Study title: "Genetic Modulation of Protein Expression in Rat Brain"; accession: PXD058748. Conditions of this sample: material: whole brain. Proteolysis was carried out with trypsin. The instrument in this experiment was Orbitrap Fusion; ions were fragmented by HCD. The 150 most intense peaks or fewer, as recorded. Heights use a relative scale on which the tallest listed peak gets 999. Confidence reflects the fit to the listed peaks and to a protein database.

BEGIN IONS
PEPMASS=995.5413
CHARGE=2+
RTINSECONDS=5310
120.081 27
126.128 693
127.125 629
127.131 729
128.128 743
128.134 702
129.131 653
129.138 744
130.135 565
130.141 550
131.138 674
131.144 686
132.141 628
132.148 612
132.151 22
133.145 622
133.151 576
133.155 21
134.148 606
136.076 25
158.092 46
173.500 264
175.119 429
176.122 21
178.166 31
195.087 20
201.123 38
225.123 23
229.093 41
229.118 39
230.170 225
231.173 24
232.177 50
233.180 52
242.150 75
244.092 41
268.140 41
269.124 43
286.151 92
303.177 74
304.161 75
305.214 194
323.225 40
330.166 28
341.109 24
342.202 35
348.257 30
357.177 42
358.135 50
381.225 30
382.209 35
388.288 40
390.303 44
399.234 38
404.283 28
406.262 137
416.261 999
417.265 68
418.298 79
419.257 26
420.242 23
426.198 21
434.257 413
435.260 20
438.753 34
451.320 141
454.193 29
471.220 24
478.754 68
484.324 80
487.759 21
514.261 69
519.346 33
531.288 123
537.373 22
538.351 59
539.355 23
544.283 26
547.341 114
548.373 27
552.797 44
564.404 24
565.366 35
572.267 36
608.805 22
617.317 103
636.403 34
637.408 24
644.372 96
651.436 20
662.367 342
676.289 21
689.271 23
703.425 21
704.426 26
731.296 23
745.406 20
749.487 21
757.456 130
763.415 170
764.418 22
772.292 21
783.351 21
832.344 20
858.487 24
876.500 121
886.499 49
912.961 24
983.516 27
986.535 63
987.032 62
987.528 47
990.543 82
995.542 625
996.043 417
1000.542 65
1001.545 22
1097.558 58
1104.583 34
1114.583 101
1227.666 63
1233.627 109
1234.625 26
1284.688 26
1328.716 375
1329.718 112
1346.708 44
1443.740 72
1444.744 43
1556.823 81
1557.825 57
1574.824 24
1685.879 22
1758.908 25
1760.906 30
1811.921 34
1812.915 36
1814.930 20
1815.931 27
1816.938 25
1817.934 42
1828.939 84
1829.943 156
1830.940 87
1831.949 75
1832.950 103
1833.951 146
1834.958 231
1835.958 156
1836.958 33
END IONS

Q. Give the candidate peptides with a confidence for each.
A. [TMTpro]-ELDTLNNEIIDLQR, confident

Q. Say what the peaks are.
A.
  175.119 y1
  303.177 y2
  416.261 y3
  531.288 y4
  644.372 y5
  757.456 y6
  886.499 y7
  1000.542 y8
  1114.583 y9
  1227.666 y10
  1328.716 y11
  1443.740 y12
  1556.823 y13
  434.257 b1
  547.341 b2
  662.367 b3
  763.415 b4
  876.500 b5
  990.543 b6
  1104.583 b7
  1233.627 b8
  1346.708 b9
  1574.824 b11
  158.092 y1-NH3
  286.151 y2-NH3
  399.234 y3-NH3
  514.261 y4-NH3
  983.516 y8-NH3
  1097.558 y9-NH3
  745.406 b4-H2O
  858.487 b5-H2O
  406.262 a1
  519.346 a2
  986.535 p-H2O^2
  995.542 p^2
  201.123 int. LD-CO
  229.093 int. NN
  229.118 int. LD
  242.150 int. LQ
  244.092 int. NE
  330.166 int. LDT
  342.202 int. IID
  357.177 int. NEI
  358.135 int. NNE
  471.220 int. LNNE
  305.214 intact tag
  126.128 tag reporter
  127.125 tag reporter
  127.131 tag reporter
  128.128 tag reporter
  128.134 tag reporter
  129.131 tag reporter
  129.138 tag reporter
  130.135 tag reporter
  130.141 tag reporter
  131.138 tag reporter
  131.144 tag reporter
  132.141 tag reporter
  132.148 tag reporter
  132.151 tag reporter
  133.145 tag reporter
  133.151 tag reporter
  133.155 tag reporter
  134.148 tag reporter
  176.122 y1 13C
  417.265 y3 13C
  435.260 b1 13C
  764.418 b4 13C
  987.032 p-H2O^2 13C
  987.528 p-H2O^2 13C2
  996.043 p^2 13C
  1001.545 y8 13C
  1234.625 b8 13C
  1329.718 y11 13C
  1444.744 y12 13C
  1557.825 y13 13C

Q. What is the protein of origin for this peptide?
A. Epidermal growth factor receptor pathway substrate 15 (Eps15, A0A8I5YC99), residues 370 to 383.

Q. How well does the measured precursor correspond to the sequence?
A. A theoretical m/z of 995.5424 puts the error at -1.1 ppm.